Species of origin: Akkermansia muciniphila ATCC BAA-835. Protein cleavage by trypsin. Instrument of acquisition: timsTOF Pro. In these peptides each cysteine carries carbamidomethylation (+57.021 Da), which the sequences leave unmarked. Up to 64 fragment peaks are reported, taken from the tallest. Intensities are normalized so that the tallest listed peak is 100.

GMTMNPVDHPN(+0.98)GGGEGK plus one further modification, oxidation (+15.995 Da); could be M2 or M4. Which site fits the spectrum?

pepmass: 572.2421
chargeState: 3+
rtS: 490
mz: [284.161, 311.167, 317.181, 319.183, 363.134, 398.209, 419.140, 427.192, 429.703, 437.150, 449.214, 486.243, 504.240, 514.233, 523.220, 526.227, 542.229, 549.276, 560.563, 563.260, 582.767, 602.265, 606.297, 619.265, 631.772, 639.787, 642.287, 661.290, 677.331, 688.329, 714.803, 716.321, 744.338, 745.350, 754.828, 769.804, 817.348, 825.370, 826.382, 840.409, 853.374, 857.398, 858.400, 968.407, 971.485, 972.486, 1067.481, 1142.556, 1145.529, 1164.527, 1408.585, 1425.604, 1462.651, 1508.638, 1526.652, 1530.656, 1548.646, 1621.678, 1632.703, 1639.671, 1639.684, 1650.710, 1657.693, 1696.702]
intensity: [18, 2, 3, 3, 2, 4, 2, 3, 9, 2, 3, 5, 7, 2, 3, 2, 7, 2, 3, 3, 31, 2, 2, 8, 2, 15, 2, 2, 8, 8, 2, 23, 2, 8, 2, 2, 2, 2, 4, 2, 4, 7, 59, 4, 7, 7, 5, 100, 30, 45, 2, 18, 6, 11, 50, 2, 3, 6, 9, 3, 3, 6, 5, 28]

The answer is M4, corresponding to GMTM(+15.99)NPVDHPN(+0.98)GGGEGK. The assignment to M4 agrees with y14 at 1425.604 and y15 at 1526.652, while the assignment to M2 does not.

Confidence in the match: 85%
Other possibilities: GM(+15.99)TMNPVDHPN(+0.98)GGGEGK [15%]
Assigned peaks for the leading candidate:
  504.240 y6
  619.265 y7
  716.321 y8
  853.374 y9
  427.192 y9++
  968.407 y10
  1067.481 y11
  1164.527 y12
  582.767 y12++
  639.787 y13++
  1425.604 y14
  1526.652 y15
  1657.693 y16
  437.150 b4
  1408.585 y14-NH3
  1462.651 y15-CH4SO
  1508.638 y15-H2O
  754.828 y15-H2O++
  1639.684 y16-H2O
  419.140 b4-H2O
  363.134 TM(+15.99)N internal
  449.214 PVDH internal
  661.290 PVDHPN(+0.98) internal